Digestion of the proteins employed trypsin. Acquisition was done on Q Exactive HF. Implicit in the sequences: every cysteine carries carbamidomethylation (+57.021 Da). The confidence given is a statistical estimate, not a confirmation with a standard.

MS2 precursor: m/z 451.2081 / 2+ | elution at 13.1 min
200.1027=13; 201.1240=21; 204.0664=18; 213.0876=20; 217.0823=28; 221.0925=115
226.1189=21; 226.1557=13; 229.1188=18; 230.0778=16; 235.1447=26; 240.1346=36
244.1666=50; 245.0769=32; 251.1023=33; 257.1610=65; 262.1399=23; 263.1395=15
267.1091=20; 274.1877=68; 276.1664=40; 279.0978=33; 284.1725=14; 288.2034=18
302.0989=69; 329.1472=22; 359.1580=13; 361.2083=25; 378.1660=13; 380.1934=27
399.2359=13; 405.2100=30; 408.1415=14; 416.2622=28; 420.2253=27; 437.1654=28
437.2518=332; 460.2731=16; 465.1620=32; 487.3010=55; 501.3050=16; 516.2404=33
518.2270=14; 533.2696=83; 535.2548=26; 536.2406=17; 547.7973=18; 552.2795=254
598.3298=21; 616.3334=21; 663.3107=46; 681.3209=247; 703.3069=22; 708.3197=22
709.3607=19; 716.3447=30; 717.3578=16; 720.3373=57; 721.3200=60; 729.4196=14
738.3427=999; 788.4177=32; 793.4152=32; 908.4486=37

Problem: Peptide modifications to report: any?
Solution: The answer is no.

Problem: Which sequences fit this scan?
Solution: {"YGEDYVR": "99%"}

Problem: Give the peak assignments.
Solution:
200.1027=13 [n/a]; 201.1240=21 [n/a]; 204.0664=18 [n/a]; 213.0876=20 [n/a]; 217.0823=28 [internal-ED-CO]; 221.0925=115 [b2]
226.1189=21 [n/a]; 226.1557=13 [n/a]; 229.1188=18 [n/a]; 230.0778=16 [n/a]; 235.1447=26 [internal-YV-CO]; 240.1346=36 [n/a]
244.1666=50 [n/a]; 245.0769=32 [internal-ED]; 251.1023=33 [internal-DY-CO]; 257.1610=65 [y2-NH3]; 262.1399=23 [n/a]; 263.1395=15 [internal-YV]
267.1091=20 [n/a]; 274.1877=68 [y2]; 276.1664=40 [n/a]; 279.0978=33 [internal-DY]; 284.1725=14 [n/a]; 288.2034=18 [n/a]
302.0989=69 [internal-GED]; 329.1472=22 [n/a]; 359.1580=13 [n/a]; 361.2083=25 [n/a]; 378.1660=13 [internal-DYV]; 380.1934=27 [n/a]
399.2359=13 [n/a]; 405.2100=30 [n/a]; 408.1415=14 [internal-EDY]; 416.2622=28 [n/a]; 420.2253=27 [y3-NH3]; 437.1654=28 [a4]
437.2518=332 [y3]; 460.2731=16 [n/a]; 465.1620=32 [b4]; 487.3010=55 [n/a]; 501.3050=16 [n/a]; 516.2404=33 [n/a]
518.2270=14 [n/a]; 533.2696=83 [n/a]; 535.2548=26 [y4-NH3]; 536.2406=17 [n/a]; 547.7973=18 [n/a]; 552.2795=254 [y4]
598.3298=21 [n/a]; 616.3334=21 [n/a]; 663.3107=46 [y5-H2O]; 681.3209=247 [y5]; 703.3069=22 [n/a]; 708.3197=22 [n/a]
709.3607=19 [n/a]; 716.3447=30 [n/a]; 717.3578=16 [n/a]; 720.3373=57 [y6-H2O]; 721.3200=60 [y6-NH3]; 729.4196=14 [n/a]
738.3427=999 [y6]; 788.4177=32 [n/a]; 793.4152=32 [n/a]; 908.4486=37 [n/a]
Probably mixed in: TTDKDFIQETR (3+, m/z 451.90): y2 276.17, y3 405.21, y4 533.27, b6 708.32, y7 908.45